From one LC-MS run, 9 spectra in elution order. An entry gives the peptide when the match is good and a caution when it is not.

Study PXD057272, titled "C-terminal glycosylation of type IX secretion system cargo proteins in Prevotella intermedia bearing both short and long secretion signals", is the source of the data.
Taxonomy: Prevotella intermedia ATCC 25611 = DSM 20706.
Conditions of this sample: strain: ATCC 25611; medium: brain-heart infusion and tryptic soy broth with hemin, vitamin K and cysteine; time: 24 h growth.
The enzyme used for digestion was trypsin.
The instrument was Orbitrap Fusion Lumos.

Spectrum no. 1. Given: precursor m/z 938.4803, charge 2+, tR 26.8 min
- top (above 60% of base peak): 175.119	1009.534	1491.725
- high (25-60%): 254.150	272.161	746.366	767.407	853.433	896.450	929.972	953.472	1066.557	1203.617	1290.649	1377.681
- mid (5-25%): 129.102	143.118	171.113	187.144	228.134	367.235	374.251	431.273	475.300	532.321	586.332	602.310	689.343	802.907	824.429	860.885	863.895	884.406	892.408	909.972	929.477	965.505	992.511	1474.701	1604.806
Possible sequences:
* GITINSSH[Carbamidomethyl]IEYETAKR, tentative
* GITINSSHIEYETAK[Carbamidomethyl]R, speculative
These differ only in where the modification sits.
Assigned peaks (first sequence):
| m/z | ion |
|---|---|
| 143.118 | a2 |
| 171.113 | b2 |
| 175.119 | y1 |
| 228.134 | int. IN |
| 254.150 | b3-H2O |
| 272.161 | b3 |
| 367.235 | b4-H2O |
| 374.251 | y3 |
| 475.300 | y4 |
| 586.332 | y5-H2O |
| 602.310 | y9^2 |
| 689.343 | y11^2 |
| 746.366 | y12^2 |
| 767.407 | y6 |
| 802.907 | y13^2 |
| 853.433 | y14^2 |
| 896.450 | y7 |
| 909.972 | y15^2 |
| 929.477 | prec-H2O^2 |
| 929.972 | prec-NH3^2 |
| 992.511 | y8-NH3 |
| 1009.534 | y8 |
| 1203.617 | y9 |
| 1290.649 | y10 |
| 1377.681 | y11 |
| 1474.701 | y12-NH3 |
| 1491.725 | y12 |
| 1604.806 | y13 |

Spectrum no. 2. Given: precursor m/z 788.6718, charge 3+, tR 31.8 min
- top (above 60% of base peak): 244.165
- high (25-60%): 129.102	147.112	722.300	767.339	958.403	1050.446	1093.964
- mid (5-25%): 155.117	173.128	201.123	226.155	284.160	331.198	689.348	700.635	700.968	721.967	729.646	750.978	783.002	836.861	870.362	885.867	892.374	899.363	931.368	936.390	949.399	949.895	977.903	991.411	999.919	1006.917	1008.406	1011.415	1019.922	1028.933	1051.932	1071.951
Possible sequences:
* LSTM[Oxidation]NESNC[Carbamidomethyl]ITLEQGEATSPK and a calcium ion in place of two protons (+37.947 Da), position not fixed by the fragments, tentative
Assigned peaks:
| m/z | ion |
|---|---|
| 129.102 | y1-H2O |
| 147.112 | y1 |
| 173.128 | a2 |
| 201.123 | b2 |
| 226.155 | y2-H2O |
| 244.165 | y2 |
| 284.160 | b3-H2O |
| 331.198 | y3 |
| 689.348 | y7 |
| 721.967 | y19^3 |
| 722.300 | y19^3 isotope |
| 750.978 | y20^3 |
| 767.339 | prec-CH4SO^3 |
| 783.002 | prec-NH3^3 |
| 892.374 | y16-H2O^2 |
| 949.399 | y17-H2O^2 |
| 949.895 | y17-NH3^2 |
| 958.403 | y17^2 |

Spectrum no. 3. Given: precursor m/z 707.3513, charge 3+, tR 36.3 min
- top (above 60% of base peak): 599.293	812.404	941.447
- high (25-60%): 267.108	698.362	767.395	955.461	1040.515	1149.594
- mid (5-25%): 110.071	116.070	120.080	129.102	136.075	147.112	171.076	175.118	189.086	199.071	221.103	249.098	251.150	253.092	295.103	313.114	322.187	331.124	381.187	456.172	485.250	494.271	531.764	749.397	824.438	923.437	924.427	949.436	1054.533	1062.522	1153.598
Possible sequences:
* ESNE[Methyl]LHDKLVENVNYFR, good
Theoretical neutral mass: 2119.0334 Da
Mass error: -0.6 ppm
Bond coverage: 11 of 16
From protein: 2-amino-3-ketobutyrate coenzyme A ligase (kbl, A0A2G9II59)
Order taken from the database: E1-N3, E4-L5, H6-K8
Assigned peaks:
| m/z | ion |
|---|---|
| 110.071 | imm H |
| 120.080 | imm F |
| 136.075 | imm Y |
| 175.118 | y1 |
| 189.086 | a2 |
| 199.071 | b2-H2O |
| 251.150 | int. LH |
| 253.092 | int. HD |
| 313.114 | b3-H2O |
| 322.187 | y2 |
| 331.124 | b3 |
| 381.187 | int. HDK |
| 456.172 | b4-H2O |
| 485.250 | y3 |
| 494.271 | int. LHDK |
| 531.764 | b9-H2O^2 |
| 599.293 | y4 |
| 698.362 | y5 |
| 767.395 | y12^2 |
| 812.404 | y6 |
| 923.437 | y7-H2O |
| 924.427 | y7-NH3 |
| 941.447 | y7 |
| 949.436 | b8-H2O |
| 1040.515 | y8 |
| 1062.522 | b9-H2O |
| 1153.598 | y9 |

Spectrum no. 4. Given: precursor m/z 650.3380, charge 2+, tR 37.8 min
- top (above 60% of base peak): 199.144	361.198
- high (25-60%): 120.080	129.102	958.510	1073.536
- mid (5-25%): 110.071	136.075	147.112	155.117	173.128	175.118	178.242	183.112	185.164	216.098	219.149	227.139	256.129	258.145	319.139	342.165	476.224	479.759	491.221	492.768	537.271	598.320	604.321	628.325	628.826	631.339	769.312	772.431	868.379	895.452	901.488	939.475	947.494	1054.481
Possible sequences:
* [Delta:H(2)C(2)]-TVDGPSLKDWR, fair
Assigned peaks:
| m/z | ion |
|---|---|
| 175.118 | y1 |
| 199.144 | a2 |
| 227.139 | b2 |
| 342.165 | b3 |
| 361.198 | y2 |
| 476.224 | y3 |
| 479.759 | y8^2 |
| 537.271 | y9^2 |
| 604.321 | y4 |
| 901.488 | y7 |
| 939.475 | b9 |
| 958.510 | y8 |
| 1073.536 | y9 |

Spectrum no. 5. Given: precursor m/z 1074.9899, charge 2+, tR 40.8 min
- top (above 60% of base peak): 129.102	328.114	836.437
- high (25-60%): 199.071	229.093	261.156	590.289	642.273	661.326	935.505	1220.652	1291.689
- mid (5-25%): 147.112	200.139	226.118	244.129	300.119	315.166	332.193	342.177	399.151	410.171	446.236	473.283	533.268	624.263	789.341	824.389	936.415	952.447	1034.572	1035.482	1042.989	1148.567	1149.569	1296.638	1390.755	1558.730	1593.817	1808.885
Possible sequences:
* DGEAK[Carbamyl]DFFLMQYAGSNANK, fair
* [Carbamyl]-DGEAKDFFLMQYAGSNANK, speculative
These differ only in where the modification sits.
Assigned peaks (first sequence):
| m/z | ion |
|---|---|
| 129.102 | y1-H2O |
| 147.112 | y1 |
| 244.129 | y2-NH3 |
| 261.156 | y2 |
| 315.166 | y3-NH3 |
| 332.193 | y3 |
| 410.171 | int. DFF |
| 446.236 | y4 |
| 533.268 | y5 |
| 590.289 | y6 |
| 661.326 | y7 |
| 824.389 | y8 |
| 952.447 | y9 |

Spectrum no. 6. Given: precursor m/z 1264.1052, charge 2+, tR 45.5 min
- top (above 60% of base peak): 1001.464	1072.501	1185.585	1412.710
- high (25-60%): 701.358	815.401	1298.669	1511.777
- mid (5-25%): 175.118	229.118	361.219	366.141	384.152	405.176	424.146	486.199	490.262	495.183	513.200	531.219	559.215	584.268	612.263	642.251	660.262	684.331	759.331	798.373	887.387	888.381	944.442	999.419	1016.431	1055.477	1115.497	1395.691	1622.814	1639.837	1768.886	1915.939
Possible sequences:
* VETN[Ammonia-loss]GGAFEQVNLLAGENPNESVR, fair
Assigned peaks:
| m/z | ion |
|---|---|
| 175.118 | y1 |
| 229.118 | b2 |
| 361.219 | y3 |
| 405.176 | int. FEQ |
| 490.262 | y4 |
| 584.268 | a7 |
| 612.263 | b7 |
| 684.331 | y6-NH3 |
| 701.358 | y6 |
| 759.331 | b8 |
| 798.373 | y7-NH3 |
| 815.401 | y7 |
| 888.381 | b9 |
| 944.442 | y8 |
| 1001.464 | y9 |
| 1016.431 | b10 |
| 1055.477 | y10-NH3 |
| 1072.501 | y10 |
| 1115.497 | b11 |
| 1185.585 | y11 |
| 1298.669 | y12 |
| 1395.691 | y13-NH3 |
| 1412.710 | y13 |
| 1511.777 | y14 |
| 1622.814 | y15-NH3 |
| 1639.837 | y15 |
| 1768.886 | y16 |
| 1915.939 | y17 |

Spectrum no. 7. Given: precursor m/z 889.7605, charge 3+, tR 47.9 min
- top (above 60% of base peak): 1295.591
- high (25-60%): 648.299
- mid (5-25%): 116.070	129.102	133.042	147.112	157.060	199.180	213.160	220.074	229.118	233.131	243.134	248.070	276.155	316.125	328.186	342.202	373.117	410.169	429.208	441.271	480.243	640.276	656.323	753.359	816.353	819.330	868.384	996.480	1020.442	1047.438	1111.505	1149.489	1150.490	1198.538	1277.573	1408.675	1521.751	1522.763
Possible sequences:
* C[Carbamidomethyl]SE[Methyl]SNNIVEVIIPSDKDLC[Carbamidomethyl]GFEK, good
Theoretical neutral mass: 2666.2568 Da
Mass error: +1.1 ppm
Bond coverage: 15 of 22
From protein: DNA topoisomerase II (CTI16_01400, A0A2G8I2W5)
Order taken from the database: C1-S2, E3-I7, V8-E9, G20-F21
Assigned peaks:
| m/z | ion |
|---|---|
| 129.102 | y1-H2O |
| 133.042 | a1 |
| 147.112 | y1 |
| 213.160 | int. IV |
| 220.074 | a2 |
| 229.118 | int. VE |
| 248.070 | b2 |
| 276.155 | y2 |
| 316.125 | int. SNN |
| 328.186 | int. VEV |
| 342.202 | int. IVE |
| 373.117 | b3-H2O |
| 429.208 | int. SNNI |
| 441.271 | int. IVEV |
| 480.243 | y4 |
| 640.276 | y5 |
| 648.299 | y11^2 |
| 656.323 | int. PSDKDL |
| 753.359 | y6 |
| 819.330 | b7 |
| 868.384 | y7 |
| 996.480 | y8 |
| 1047.438 | b9 |
| 1111.505 | y9 |
| 1198.538 | y10 |
| 1277.573 | y11-H2O |
| 1295.591 | y11 |
| 1408.675 | y12 |
| 1521.751 | y13 |
| 1522.763 | y13 isotope |

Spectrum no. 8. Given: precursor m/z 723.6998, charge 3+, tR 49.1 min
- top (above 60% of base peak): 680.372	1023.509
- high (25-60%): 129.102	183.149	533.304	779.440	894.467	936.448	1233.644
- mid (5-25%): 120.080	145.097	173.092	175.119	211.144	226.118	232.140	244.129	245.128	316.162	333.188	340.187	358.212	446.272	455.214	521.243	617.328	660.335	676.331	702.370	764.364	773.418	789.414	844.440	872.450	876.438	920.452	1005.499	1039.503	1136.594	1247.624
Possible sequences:
* ATDKP[Oxidation]FLM[Oxidation]PIEDVFSITGR, fair
Assigned peaks:
| m/z | ion |
|---|---|
| 120.080 | imm F |
| 145.097 | a2 |
| 173.092 | b2 |
| 175.119 | y1 |
| 183.149 | int. PI-CO |
| 211.144 | int. PI |
| 232.140 | y2 |
| 244.129 | int. DK |
| 316.162 | y3-NH3 |
| 333.188 | y3 |
| 340.187 | int. PIE |
| 446.272 | y4 |
| 455.214 | int. PIED |
| 521.243 | int. P[Oxidation]FLM[Oxidation] |
| 533.304 | y5 |
| 617.328 | y11^2 |
| 676.331 | b6 |
| 680.372 | y6 |
| 702.370 | prec-CH4SO^3 |
| 779.440 | y7 |
| 789.414 | b7 |
| 872.450 | b8-CH4SO |
| 894.467 | y8 |
| 936.448 | b8 |
| 1005.499 | y9-H2O |
| 1023.509 | y9 |
| 1136.594 | y10 |
| 1233.644 | y11 |

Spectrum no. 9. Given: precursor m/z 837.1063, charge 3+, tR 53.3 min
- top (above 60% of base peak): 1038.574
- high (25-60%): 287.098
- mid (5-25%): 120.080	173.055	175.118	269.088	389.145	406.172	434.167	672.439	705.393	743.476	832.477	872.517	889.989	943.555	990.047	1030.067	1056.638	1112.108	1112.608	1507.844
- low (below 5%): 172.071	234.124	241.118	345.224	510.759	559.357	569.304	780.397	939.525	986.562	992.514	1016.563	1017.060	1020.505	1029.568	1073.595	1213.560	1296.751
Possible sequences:
* DGNFPTVDRPNPE[Methyl]IAEALTLGLR, good
Theoretical neutral mass: 2508.2973 Da
Mass error: -0.1 ppm
Bond coverage: 17 of 22
Order taken from the database: D1-G2, P10-N11, P12-E13, T19-L20, G21-L22
Assigned peaks:
| m/z | ion |
|---|---|
| 120.080 | imm F |
| 172.071 | int. GN |
| 173.055 | b2 |
| 175.118 | y1 |
| 241.118 | int. PE[Methyl] |
| 269.088 | b3-H2O |
| 287.098 | b3 |
| 345.224 | y3 |
| 406.172 | a4 |
| 434.167 | b4 |
| 559.357 | y5 |
| 569.304 | int. PTVDR |
| 672.439 | y6 |
| 743.476 | y7 |
| 832.477 | y15^2 |
| 872.517 | y8 |
| 889.989 | y16^2 |
| 939.525 | y17^2 |
| 943.555 | y9 |
| 990.047 | y18^2 |
| 1029.568 | y19-H2O^2 |
| 1030.067 | y19-NH3^2 |
| 1038.574 | y19^2 |
| 1056.638 | y10 |
| 1112.108 | y20^2 |
| 1112.608 | y20^2 isotope |
| 1213.560 | b11 |
| 1296.751 | y12 |
| 1507.844 | y14 |